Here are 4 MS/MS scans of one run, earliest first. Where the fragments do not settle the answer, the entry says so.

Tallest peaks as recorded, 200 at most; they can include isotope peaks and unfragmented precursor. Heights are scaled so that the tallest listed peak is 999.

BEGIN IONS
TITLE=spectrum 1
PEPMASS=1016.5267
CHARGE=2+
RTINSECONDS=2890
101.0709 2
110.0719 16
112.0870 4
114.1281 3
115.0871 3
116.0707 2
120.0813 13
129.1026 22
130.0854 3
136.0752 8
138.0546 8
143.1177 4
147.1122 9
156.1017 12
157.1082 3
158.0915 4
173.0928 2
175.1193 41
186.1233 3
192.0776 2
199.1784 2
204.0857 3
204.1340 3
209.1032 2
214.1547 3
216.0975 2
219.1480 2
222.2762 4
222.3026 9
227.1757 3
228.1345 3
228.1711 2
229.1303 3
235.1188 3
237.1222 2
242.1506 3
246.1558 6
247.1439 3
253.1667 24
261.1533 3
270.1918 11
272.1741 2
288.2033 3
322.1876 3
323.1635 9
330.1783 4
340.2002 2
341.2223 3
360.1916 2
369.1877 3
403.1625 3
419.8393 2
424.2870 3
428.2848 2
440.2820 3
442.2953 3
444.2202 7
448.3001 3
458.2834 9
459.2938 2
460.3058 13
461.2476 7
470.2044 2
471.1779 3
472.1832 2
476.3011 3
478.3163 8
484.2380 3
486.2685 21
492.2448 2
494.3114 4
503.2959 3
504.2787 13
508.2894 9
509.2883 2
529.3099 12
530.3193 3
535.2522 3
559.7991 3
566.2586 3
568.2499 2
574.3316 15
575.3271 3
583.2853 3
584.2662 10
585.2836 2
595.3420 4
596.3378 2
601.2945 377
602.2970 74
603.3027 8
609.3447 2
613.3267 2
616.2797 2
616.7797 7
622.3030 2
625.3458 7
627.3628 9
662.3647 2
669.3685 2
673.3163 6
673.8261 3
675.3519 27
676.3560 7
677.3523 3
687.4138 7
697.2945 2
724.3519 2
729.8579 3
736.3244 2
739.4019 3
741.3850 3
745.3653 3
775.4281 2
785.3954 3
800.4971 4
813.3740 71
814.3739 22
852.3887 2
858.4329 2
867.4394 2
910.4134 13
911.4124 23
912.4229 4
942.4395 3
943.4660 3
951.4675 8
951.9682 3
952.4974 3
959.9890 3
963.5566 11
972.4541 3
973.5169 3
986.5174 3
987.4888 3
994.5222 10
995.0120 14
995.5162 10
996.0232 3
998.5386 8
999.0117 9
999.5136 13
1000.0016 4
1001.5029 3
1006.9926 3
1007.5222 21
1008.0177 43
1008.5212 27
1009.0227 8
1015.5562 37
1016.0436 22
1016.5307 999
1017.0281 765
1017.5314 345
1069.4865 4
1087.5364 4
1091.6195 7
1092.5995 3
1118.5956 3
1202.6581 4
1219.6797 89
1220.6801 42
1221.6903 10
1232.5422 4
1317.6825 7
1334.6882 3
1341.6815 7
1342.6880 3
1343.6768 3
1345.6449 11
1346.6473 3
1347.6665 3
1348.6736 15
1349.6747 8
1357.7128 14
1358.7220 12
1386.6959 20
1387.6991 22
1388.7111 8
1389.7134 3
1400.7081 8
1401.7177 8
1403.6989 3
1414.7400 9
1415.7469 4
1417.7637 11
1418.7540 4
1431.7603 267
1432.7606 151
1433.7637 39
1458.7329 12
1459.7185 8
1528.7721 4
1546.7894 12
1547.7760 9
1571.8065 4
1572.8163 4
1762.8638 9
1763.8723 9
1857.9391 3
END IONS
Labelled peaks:
| m/z | ion |
|---|---|
| 101.0709 | imm(Q) |
| 112.0870 | imm(R-NH3) |
| 136.0752 | imm(Y) |
| 157.1082 | y1-H2O |
| 158.0915 | y1-NH3 |
| 173.0928 | internal TA |
| 175.1193 | y1 |
| 199.1784 | internal LI-CO |
| 216.0975 | internal NT |
| 227.1757 | internal LI |
| 228.1345 | internal LN |
| 229.1303 | y2-NH3 |
| 246.1558 | y2 |
| 253.1667 | b2-NH3 |
| 270.1918 | b2 |
| 330.1783 | y3-NH3 |
| 340.2002 | b3-NH3 |
| 444.2202 | y4-NH3 |
| 461.2476 | y4 |
| 486.2685 | b4 |
| 535.2522 | b9++ |
| 574.3316 | y5 |
| 583.2853 | b5-H2O |
| 584.2662 | b5-NH3 |
| 601.2945 | b5 |
| 602.2970 | b5 isotope |
| 603.3027 | b5 2nd isotope |
| 616.7797 | b10++ |
| 673.3163 | b11++ |
| 687.4138 | y6 |
| 729.8579 | b12++ |
| 800.4971 | y7 |
| 813.3740 | b7 |
| 814.3739 | b7 isotope |
| 951.4675 | y16-NH3++ |
| 951.9682 | y16-NH3++ isotope |
| 959.9890 | y16++ |
| 963.5566 | y8 |
| 1007.5222 | prec-H2O++ |
| 1008.0177 | prec-NH3++ |
| 1008.5212 | prec-NH3++ isotope |
| 1009.0227 | prec-NH3++ 2nd isotope |
| 1016.5307 | prec++ |
| 1017.0281 | prec++ isotope |
| 1017.5314 | prec++ 2nd isotope |
| 1069.4865 | b9 |
| 1091.6195 | y9 |
| 1202.6581 | y10-NH3 |
| 1219.6797 | y10 |
| 1220.6801 | y10 isotope |
| 1221.6903 | y10 2nd isotope |
| 1232.5422 | b10 |
| 1317.6825 | y11-NH3 |
| 1345.6449 | b11 |
| 1346.6473 | b11 isotope |
| 1414.7400 | y12-NH3 |
| 1415.7469 | y12-NH3 isotope |
| 1431.7603 | y12 |
| 1432.7606 | y12 isotope |
| 1433.7637 | y12 2nd isotope |
| 1458.7329 | b12 |
| 1528.7721 | y13-H2O |
| 1546.7894 | y13 |
| 1571.8065 | b13 |
| 1572.8163 | b13 isotope |
| 1762.8638 | y15 |
| 1763.8723 | y15 isotope |
| 1857.9391 | b16 |
Candidates, best first:
1) LRSEDPDQQYLILNTAR	99%
Modifications: none
Share of listed intensity explained: 83%
Bonds covered: 13 of 16
Protein: Vacuolar protein sorting-associated protein 35 (VPS35, Q96QK1)
Taxon: Homo sapiens

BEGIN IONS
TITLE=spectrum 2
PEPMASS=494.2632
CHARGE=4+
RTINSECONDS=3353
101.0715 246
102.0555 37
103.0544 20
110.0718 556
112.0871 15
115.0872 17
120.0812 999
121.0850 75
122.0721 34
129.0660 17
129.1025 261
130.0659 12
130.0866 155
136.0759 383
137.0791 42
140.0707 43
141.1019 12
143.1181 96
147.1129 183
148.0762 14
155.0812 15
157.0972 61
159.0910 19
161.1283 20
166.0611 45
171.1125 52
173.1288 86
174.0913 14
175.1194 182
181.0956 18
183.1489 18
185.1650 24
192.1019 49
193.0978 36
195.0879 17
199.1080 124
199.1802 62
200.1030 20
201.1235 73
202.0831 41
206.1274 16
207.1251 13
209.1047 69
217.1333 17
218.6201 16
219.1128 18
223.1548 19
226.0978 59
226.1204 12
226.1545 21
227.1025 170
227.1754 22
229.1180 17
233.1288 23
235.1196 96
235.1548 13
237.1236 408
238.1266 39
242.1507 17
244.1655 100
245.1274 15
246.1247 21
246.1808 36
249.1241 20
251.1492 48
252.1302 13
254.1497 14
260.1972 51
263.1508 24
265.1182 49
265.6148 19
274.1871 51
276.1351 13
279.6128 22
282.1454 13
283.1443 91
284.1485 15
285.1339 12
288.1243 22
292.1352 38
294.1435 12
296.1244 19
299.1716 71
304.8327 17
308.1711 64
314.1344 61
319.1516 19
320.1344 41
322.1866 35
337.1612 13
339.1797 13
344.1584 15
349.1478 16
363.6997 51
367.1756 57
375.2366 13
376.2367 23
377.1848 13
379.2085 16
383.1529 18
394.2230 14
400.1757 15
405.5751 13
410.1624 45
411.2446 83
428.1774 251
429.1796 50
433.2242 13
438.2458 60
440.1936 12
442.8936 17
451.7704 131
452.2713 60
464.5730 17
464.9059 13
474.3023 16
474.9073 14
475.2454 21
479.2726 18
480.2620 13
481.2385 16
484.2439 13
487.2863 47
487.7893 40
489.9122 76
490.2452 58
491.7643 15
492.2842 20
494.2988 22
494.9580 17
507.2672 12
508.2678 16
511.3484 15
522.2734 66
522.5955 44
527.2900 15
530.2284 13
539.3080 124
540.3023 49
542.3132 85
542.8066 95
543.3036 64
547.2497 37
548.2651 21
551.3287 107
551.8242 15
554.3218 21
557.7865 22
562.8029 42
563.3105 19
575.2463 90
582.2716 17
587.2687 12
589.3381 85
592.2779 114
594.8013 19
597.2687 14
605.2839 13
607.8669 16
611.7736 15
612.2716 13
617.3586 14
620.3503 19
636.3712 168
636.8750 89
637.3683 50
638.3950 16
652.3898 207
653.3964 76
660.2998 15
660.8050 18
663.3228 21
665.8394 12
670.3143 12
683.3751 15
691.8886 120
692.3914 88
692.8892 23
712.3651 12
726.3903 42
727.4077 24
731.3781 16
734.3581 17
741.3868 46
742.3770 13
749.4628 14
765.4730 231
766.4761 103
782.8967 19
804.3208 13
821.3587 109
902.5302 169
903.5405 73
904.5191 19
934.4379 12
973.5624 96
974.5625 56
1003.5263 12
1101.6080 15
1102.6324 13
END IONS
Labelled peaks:
| m/z | ion |
|---|---|
| 101.0715 | imm(Q) |
| 102.0555 | imm(E) |
| 110.0718 | imm(H) |
| 112.0871 | imm(R-NH3) |
| 120.0812 | imm(F) |
| 121.0850 | imm(F) isotope |
| 143.1181 | internal GL-CO |
| 171.1125 | internal GL |
| 175.1194 | y1 |
| 199.1080 | a2 |
| 199.1802 | internal LL-CO |
| 200.1030 | internal QA |
| 202.0831 | internal SN |
| 206.1274 | y3++ |
| 209.1047 | internal AH |
| 223.1548 | internal HL-CO |
| 227.1025 | b2 |
| 227.1754 | internal LL |
| 242.1507 | internal LQ |
| 251.1492 | internal HL |
| 274.1871 | y2 |
| 276.1351 | internal FQ |
| 296.1244 | b3-H2O |
| 299.1716 | internal QGL |
| 314.1344 | b3 |
| 322.1866 | internal AHL |
| 337.1612 | internal QAH |
| 349.1478 | internal SNF |
| 379.2085 | internal LQH |
| 394.2230 | y3-NH3 |
| 405.5751 | y10+++ |
| 410.1624 | b4-H2O |
| 411.2446 | y3 |
| 428.1774 | b4 |
| 429.1796 | b4 isotope |
| 451.7704 | y7++ |
| 452.2713 | y7++ isotope |
| 487.2863 | y8++ |
| 487.7893 | y8++ isotope |
| 522.2734 | y4-NH3 |
| 539.3080 | y4 |
| 542.8066 | y9-NH3++ |
| 543.3036 | y9-NH3++ isotope |
| 547.2497 | a5 |
| 575.2463 | b5 |
| 605.2839 | b11++ |
| 607.8669 | y10++ |
| 636.3712 | y11++ |
| 636.8750 | y11++ isotope |
| 652.3898 | y5 |
| 653.3964 | y5 isotope |
| 691.8886 | y12-NH3++ |
| 692.3914 | y12-NH3++ isotope |
| 692.8892 | y12-NH3++ 2nd isotope |
| 765.4730 | y6 |
| 766.4761 | y6 isotope |
| 902.5302 | y7 |
| 903.5405 | y7 isotope |
| 973.5624 | y8 |
| 974.5625 | y8 isotope |
Candidates, best first:
1) PESNFQGLQAHLLQHVR	99%
Modifications: none
Share of listed intensity explained: 53%
Bonds covered: 14 of 16
Protein: GDH/6PGL endoplasmic bifunctional protein (H6PD, O95479)
Taxon: Homo sapiens

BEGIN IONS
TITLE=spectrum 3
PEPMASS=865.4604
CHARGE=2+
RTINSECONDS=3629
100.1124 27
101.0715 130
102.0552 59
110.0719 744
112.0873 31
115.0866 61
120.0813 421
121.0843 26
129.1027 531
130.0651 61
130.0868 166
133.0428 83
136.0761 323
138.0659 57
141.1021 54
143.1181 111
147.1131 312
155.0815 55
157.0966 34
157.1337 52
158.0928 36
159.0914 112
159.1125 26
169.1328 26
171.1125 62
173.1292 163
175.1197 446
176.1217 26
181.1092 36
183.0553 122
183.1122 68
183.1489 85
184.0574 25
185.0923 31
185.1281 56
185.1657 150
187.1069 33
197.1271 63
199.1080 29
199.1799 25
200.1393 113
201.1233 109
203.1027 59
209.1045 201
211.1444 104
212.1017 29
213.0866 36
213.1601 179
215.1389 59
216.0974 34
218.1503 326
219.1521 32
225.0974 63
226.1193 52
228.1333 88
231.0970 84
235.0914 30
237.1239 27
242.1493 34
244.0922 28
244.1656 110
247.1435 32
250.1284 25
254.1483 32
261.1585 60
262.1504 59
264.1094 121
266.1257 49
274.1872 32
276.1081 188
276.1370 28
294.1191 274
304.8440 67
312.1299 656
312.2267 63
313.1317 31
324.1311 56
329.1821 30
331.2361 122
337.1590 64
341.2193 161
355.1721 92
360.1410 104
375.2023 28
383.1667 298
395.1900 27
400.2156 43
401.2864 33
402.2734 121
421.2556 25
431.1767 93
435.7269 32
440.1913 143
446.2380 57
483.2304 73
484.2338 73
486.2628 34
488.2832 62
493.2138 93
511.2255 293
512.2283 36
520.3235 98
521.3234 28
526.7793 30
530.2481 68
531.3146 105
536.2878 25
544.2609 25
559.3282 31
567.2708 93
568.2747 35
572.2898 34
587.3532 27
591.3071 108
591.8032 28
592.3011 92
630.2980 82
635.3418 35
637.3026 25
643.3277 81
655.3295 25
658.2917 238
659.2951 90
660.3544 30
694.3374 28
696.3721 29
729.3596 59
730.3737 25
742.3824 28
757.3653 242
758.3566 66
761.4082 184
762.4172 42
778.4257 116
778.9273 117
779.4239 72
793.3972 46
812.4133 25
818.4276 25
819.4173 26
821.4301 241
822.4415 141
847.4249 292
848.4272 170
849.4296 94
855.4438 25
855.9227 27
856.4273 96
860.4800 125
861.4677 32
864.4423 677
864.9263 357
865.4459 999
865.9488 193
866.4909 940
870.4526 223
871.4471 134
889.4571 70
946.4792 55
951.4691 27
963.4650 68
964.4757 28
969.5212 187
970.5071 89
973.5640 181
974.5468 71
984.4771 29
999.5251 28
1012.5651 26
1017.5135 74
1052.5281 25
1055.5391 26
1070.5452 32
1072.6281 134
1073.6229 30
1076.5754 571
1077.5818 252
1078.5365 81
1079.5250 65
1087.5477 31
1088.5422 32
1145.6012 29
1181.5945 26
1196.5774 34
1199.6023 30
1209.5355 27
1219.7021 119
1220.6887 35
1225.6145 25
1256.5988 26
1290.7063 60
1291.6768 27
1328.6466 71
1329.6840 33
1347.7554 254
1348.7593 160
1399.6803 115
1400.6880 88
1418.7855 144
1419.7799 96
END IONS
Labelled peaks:
| m/z | ion |
|---|---|
| 102.0552 | imm(E) |
| 110.0719 | imm(H) |
| 120.0813 | imm(F) |
| 121.0843 | imm(F) isotope |
| 129.1027 | y1-H2O |
| 130.0868 | y1-NH3 |
| 147.1131 | y1 |
| 157.1337 | internal AI-CO |
| 181.1092 | internal HA-CO |
| 185.1281 | internal AI |
| 185.1657 | internal VI-CO |
| 200.1393 | y2-H2O |
| 201.1233 | y2-NH3 |
| 203.1027 | internal TE-CO |
| 209.1045 | internal HA |
| 213.0866 | internal TE-H2O |
| 213.1601 | internal VI |
| 218.1503 | y2 |
| 219.1521 | y2 isotope |
| 225.0974 | internal SH |
| 231.0970 | internal TE |
| 247.1435 | internal FV |
| 266.1257 | internal HAG |
| 276.1370 | internal GAF |
| 294.1191 | b3-H2O |
| 312.1299 | b3 |
| 312.2267 | internal VIV |
| 313.1317 | b3 isotope |
| 331.2361 | y3 |
| 355.1721 | a4 |
| 360.1410 | internal TEE |
| 375.2023 | internal GAFV |
| 383.1667 | b4 |
| 402.2734 | y4 |
| 431.1767 | internal TEEA |
| 435.7269 | b9++ |
| 440.1913 | b5 |
| 483.2304 | a6 |
| 493.2138 | b6-H2O |
| 511.2255 | b6 |
| 512.2283 | b6 isotope |
| 526.7793 | b11-H2O++ |
| 531.3146 | y5 |
| 591.3071 | b12-H2O++ |
| 591.8032 | b12-H2O++ isotope |
| 630.2980 | a7 |
| 643.3277 | y6-NH3 |
| 658.2917 | b7 |
| 659.2951 | b7 isotope |
| 660.3544 | y6 |
| 757.3653 | b8 |
| 761.4082 | y7 |
| 762.4172 | y7 isotope |
| 778.4257 | y15++ |
| 778.9273 | y15++ isotope |
| 779.4239 | y15++ 2nd isotope |
| 860.4800 | y8 |
| 870.4526 | b9 |
| 969.5212 | b10 |
| 973.5640 | y9 |
| 1070.5452 | b11 |
| 1072.6281 | y10 |
| 1073.6229 | y10 isotope |
| 1181.5945 | b12-H2O |
| 1199.6023 | b12 |
| 1219.7021 | y11 |
| 1290.7063 | y12 |
| 1328.6466 | b13 |
| 1347.7554 | y13 |
| 1348.7593 | y13 isotope |
| 1399.6803 | b14 |
| 1400.6880 | b14 isotope |
| 1418.7855 | y14 |
| 1419.7799 | y14 isotope |
Candidates, best first:
1) SSHAGAFVIVTEEAIAK	99%
Modifications: none
Share of listed intensity explained: 47%
Bonds covered: 15 of 16
Protein: Alanine--tRNA ligase, cytoplasmic (AARS1, P49588)
Taxon: Homo sapiens

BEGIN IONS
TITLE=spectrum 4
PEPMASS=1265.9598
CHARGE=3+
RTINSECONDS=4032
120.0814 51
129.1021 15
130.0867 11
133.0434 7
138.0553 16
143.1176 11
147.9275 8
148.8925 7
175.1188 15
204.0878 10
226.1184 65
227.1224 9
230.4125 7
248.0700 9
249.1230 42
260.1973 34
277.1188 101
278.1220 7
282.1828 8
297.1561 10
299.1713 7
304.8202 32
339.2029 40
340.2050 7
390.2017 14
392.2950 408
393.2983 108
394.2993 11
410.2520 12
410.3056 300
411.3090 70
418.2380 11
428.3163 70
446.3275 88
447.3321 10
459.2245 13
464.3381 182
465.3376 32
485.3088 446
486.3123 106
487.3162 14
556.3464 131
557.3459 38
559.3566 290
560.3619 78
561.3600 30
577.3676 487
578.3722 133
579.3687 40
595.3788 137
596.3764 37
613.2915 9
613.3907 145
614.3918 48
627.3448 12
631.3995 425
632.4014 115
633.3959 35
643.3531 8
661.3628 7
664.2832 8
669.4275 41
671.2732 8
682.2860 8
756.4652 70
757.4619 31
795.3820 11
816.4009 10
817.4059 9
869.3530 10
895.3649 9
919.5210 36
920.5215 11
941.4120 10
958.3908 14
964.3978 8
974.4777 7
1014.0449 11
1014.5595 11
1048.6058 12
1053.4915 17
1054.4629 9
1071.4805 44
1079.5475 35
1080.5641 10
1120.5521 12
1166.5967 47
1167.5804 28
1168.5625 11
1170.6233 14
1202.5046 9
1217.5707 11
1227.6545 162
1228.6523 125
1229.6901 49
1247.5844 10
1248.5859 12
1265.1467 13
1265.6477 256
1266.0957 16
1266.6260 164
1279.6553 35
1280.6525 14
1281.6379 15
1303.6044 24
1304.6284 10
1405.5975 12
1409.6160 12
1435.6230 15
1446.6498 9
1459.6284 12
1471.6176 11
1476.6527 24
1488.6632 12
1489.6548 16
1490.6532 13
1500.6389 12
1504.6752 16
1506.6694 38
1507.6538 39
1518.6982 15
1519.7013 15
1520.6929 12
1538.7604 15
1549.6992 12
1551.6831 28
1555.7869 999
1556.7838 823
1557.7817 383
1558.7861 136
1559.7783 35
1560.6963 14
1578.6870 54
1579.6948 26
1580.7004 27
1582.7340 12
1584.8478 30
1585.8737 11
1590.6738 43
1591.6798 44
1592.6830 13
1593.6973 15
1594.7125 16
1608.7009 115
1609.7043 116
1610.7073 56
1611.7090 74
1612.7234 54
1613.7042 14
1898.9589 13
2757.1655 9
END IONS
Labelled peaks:
| m/z | ion |
|---|---|
| 120.0814 | imm(F) |
| 129.1021 | y1-H2O |
| 130.0867 | y1-NH3 |
| 133.0434 | imm(C(cam)) |
| 260.1973 | y2 |
| 282.1828 | internal LAP |
| 297.1561 | internal APQ |
| 339.2029 | internal PQI |
| 340.2050 | internal PQI isotope |
| 390.2017 | internal FEL |
| 485.3088 | y4 |
| 486.3123 | y4 isotope |
| 487.3162 | y4 2nd isotope |
| 556.3464 | y5 |
| 557.3459 | y5 isotope |
| 669.4275 | y6 |
| 756.4652 | y7 |
| 757.4619 | y7 isotope |
| 816.4009 | b7-NH3 |
| 817.4059 | b7-NH3 isotope |
| 919.5210 | y8 |
| 920.5215 | y8 isotope |
| 1079.5475 | y9 |
| 1166.5967 | y10 |
| 1279.6553 | y11 |
| 1280.6525 | y11 isotope |
| 1538.7604 | y13-NH3 |
| 1555.7869 | y13 |
| 1556.7838 | y13 isotope |
| 1557.7817 | y13 2nd isotope |
| 1558.7861 | y13 3rd isotope |
Candidates, best first:
1) QREGAKYVSHGATGKGN[Deamidated]DQVRFELSC[Carbamidomethyl]YSLAPQIK	35%
2) QREGAKYVSHGATGKGNDQ[Deamidated]VRFELSC[Carbamidomethyl]YSLAPQIK	30%
3) QREGAKYVSHGATGKGNDQVRFELSC[Carbamidomethyl]YSLAPQIK isolated at M+1	20%
Protein: Argininosuccinate synthase (ASS1, P00966)
Taxon: Homo sapiens

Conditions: Sample organism: Homo sapiens. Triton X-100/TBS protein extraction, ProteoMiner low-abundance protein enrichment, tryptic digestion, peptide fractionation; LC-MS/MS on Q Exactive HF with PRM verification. Fragmentation was done with HCD.